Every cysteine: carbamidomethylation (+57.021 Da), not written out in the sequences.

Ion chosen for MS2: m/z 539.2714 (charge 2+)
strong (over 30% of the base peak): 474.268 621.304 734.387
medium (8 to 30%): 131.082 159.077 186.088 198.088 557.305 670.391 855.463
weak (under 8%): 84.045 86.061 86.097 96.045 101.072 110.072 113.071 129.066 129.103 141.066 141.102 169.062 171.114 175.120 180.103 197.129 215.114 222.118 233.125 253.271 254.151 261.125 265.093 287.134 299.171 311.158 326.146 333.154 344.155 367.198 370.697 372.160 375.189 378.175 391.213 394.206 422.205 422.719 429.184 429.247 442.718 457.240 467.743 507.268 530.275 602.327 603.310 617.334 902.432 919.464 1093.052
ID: GTGQIM[Oxidation]PTTR
Assignment confidence: 99%
Formula: C43H76N14O16S | Theoretical neutral mass: 1076.5284 Da | Precursor mass error: -0.2 ppm | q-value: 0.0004 | Neutral mass: 1076.528 Da | Order not fixed by the main ion series: G1-T2, G3-Q4, P7-T9
Explained peaks: 84.045 immonium Q-NH3, 86.097 immonium L/I, 101.072 immonium Q, 131.082 a2, 141.066 b2-H2O, 159.077 b2, 175.120 y1, 186.088 int(GQ), 198.088 b3-H2O, 261.125 int(IM[Oxidation]), 287.134 int(TGQ), 299.171 int(GQI), 311.158 y5(2+), 326.146 b4-H2O, 344.155 b4, 422.719 y7-H2O(2+), 429.247 a5, 457.240 b5, 474.268 y4, 557.305 y5-CH4SO, 621.304 y5, 670.391 y6-CH4SO, 734.387 y6, 902.432 y8-NH3, 919.464 y8

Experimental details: Sample species: Verticillium dahliae JR2. The protein sample was treated with trypsin for digestion. Spectra from Q Exactive HF. Fragments with a clear isotope pattern were recalculated as singly charged ions.